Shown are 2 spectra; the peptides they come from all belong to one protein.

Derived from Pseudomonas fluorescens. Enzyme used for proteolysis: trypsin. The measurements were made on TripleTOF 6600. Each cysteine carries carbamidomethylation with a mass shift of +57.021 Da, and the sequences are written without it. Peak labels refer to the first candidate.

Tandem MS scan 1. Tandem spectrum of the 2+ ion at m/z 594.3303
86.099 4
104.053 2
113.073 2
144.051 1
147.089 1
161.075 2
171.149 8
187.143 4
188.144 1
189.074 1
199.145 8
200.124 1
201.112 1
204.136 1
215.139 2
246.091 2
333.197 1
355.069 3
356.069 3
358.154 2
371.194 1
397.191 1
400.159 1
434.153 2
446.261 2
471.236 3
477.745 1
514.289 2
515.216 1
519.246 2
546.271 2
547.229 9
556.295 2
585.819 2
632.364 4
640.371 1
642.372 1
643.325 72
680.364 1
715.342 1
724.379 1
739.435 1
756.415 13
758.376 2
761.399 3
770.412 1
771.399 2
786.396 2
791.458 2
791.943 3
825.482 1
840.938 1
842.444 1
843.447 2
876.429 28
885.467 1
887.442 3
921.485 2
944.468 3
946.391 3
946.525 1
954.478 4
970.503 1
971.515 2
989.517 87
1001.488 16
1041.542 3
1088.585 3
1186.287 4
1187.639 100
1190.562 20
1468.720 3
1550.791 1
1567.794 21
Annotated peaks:
| m/z | ion |
|---|---|
| 204.14 | y2 +GK |
| 446.26 | y4 +IE |
| 632.36 | y6 +SV |
| 761.40 | y7 +E |
| 876.43 | y8 +D |
| 989.52 | y9 +I |
| 1088.59 | y10 +V |
| 199.15 | b2 +VV |
| 556.30 | b5 +IDE |
| 643.33 | b6 +S |
| 1041.54 | b10 |
| 971.52 | y9-H2O |
| 724.38 | b7-H2O |
| 171.15 | a2 |
| 585.82 | p-NH3++ |
| 86.10 | Imm-L/I |
Call: VVIDESVIEGK
Certainty: 99%
Lower-ranked matches: none found

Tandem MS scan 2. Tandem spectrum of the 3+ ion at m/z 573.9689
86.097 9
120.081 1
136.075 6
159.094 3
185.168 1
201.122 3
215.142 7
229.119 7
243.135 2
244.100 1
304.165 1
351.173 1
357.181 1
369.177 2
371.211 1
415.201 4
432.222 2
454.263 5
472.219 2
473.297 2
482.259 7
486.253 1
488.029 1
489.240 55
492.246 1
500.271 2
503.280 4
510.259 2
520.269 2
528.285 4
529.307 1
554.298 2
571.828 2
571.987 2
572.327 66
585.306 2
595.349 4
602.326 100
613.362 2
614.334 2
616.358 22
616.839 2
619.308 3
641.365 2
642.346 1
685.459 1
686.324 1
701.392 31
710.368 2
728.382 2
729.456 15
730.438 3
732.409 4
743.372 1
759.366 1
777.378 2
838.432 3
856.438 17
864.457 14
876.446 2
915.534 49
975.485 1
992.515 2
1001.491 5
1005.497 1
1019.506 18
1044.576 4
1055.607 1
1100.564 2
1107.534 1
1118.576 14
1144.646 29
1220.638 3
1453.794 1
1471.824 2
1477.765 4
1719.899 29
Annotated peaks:
| m/z | ion |
|---|---|
| 304.17 | y2 +ER |
| 432.22 | y3 +Q |
| 489.24 | y4 +G |
| 602.33 | y5 +I |
| 701.39 | y6 +V |
| 864.46 | y7 +Y |
| 992.52 | y8 +Q |
| 1107.53 | y9 +D |
| 1220.64 | y10 +L |
| 1477.77 | y13 +SGI |
| 243.14 | b2 +EI |
| 500.27 | b5 +SGI |
| 613.36 | b6 +L |
| 728.38 | b7 +D |
| 856.44 | b8 +Q |
| 1019.51 | b9 +Y |
| 1118.58 | b10 +V |
| 415.20 | y3-NH3 |
| 472.22 | y4-NH3 |
| 585.31 | y5-NH3 |
| 975.49 | y8-NH3 |
| 369.18 | b4-H2O |
| 482.26 | b5-H2O |
| 595.35 | b6-H2O |
| 710.37 | b7-H2O |
| 838.43 | b8-H2O |
| 1001.49 | b9-H2O |
| 1100.56 | b10-H2O |
| 215.14 | a2 |
| 1719.90 | p |
| 201.12 | IS internal |
| 229.12 | LD internal |
| 86.10 | Imm-L/I |
| 136.08 | Imm-Y |
Call: EISGILDQYVIGQER
Certainty: 99%
Lower-ranked matches: none found

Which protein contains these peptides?
ATP-dependent Clp protease ATP-binding subunit ClpX (clpX, Q3K9X0).

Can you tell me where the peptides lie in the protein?
EISGILDQYVIGQER (70-84), VVIDESVIEGK (397-407).

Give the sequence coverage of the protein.
Covered: 26 of 427 residues = 6%.